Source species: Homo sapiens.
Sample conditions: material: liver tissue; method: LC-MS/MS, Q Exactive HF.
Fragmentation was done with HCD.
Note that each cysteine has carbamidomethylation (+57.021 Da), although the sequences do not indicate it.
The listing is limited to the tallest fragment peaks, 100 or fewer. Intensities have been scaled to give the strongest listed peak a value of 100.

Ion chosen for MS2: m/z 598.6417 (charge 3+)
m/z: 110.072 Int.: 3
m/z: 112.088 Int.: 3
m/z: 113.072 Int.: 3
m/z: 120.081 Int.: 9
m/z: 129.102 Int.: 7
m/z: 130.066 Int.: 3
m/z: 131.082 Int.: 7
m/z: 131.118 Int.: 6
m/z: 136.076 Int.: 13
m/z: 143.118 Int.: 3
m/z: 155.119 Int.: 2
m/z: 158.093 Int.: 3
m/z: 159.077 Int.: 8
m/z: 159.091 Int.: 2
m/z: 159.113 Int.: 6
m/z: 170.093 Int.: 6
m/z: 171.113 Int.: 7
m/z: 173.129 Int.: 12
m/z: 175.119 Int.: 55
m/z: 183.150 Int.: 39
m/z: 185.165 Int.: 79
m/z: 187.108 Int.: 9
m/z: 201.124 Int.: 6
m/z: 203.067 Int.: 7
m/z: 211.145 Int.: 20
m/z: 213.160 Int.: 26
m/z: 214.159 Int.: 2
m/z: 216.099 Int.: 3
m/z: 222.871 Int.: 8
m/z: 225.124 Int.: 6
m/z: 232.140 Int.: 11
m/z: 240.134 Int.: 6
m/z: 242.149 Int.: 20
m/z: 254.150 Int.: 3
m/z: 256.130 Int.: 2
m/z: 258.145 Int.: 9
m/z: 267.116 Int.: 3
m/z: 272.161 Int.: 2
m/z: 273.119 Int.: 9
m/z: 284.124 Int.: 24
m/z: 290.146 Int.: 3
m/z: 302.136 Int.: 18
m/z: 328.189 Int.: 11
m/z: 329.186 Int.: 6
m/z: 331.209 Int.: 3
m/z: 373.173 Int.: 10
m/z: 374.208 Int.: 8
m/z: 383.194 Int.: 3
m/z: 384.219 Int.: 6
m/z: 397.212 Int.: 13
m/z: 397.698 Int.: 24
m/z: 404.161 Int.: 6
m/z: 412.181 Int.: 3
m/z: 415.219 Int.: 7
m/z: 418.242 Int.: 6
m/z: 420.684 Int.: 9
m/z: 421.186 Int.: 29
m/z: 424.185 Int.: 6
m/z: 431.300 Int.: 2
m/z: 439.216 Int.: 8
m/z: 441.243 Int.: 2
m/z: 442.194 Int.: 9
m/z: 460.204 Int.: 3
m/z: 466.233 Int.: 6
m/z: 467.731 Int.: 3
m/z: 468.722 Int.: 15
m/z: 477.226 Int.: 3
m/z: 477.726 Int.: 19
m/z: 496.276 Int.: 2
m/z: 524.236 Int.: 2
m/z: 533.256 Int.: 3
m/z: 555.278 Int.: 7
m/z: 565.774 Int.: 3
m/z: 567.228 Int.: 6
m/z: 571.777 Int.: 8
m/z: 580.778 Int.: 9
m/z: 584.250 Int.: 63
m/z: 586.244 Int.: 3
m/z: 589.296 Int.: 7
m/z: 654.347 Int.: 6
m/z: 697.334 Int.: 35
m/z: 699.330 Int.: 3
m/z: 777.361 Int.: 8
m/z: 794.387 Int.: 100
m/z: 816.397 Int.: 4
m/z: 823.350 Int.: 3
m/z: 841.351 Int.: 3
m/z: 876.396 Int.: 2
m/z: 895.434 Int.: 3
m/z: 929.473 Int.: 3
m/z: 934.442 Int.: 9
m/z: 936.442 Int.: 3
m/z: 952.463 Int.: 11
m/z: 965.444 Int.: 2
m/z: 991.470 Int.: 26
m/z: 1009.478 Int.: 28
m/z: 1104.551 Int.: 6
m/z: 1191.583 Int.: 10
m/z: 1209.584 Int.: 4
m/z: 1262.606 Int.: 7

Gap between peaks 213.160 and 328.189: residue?
The difference is 115.029, which corresponds to aspartate (D), residue mass 115.027.

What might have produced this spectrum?
LVDSVASLGGTPLYMDR
Probability correct: 0.99

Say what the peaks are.
794.387 (y6), 185.165 (a2), 584.250 (y4), 175.119 (y1), 183.150 (int(PL-CO)), 697.334 (y5), 421.186 (y3), 1009.478 (y9), 991.470 (y9-H2O), 213.160 (b2), 284.124 (int(VDS-H2O)), 397.698 (y6 2+), 211.145 (int(PL)), 302.136 (int(VDS)), 136.076 (immonium Y), 397.212 (b4-H2O), 173.129 (int(SL-CO)), 952.463 (y8), 328.189 (b3), 373.173 (int(DSVA)), 1191.583 (y11-H2O), 934.442 (y8-H2O), 258.145 (int(SVA)), 187.108 (int(SV)), 273.119 (y2-NH3), 777.361 (y6-NH3), 374.208 (int(PLY)), 159.077 (int(AS)), 439.216 (y7-H2O 2+), 131.082 (int(AS-CO)), 203.067 (int(DS)), 171.113 (int(VA)), 415.219 (b4), 201.124 (int(SL)), 654.347 (b7-H2O), 1104.551 (y10-H2O), 159.113 (int(SV-CO)), 404.161 (y3-NH3), 567.228 (y4-NH3), 240.134 (int(SVA-H2O)), 1209.584 (y11), 467.731 (y8-H2O 2+), 158.093 (y1-NH3), 143.118 (int(VA-CO)), 254.150 (int(ASL-H2O)), 112.088 (immonium R-NH3), 290.146 (y2), 895.434 (y7), 216.099 (int(GGT)), 272.161 (int(ASL)), 256.130 (int(GTP)), 496.276 (b5-H2O)

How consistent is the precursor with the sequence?
The theoretical value, m/z 598.6416, yields a relative error of +0.2 ppm.

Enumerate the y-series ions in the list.
y1, y2, y3, y4, y5, y6, y7, y8, y9 and y11.

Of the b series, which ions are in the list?
b2, b3 and b4.

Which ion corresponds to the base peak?
The peak at m/z 794.387 is the ion y6, which here means the last 6 residues (PLYMDR), charge 1+.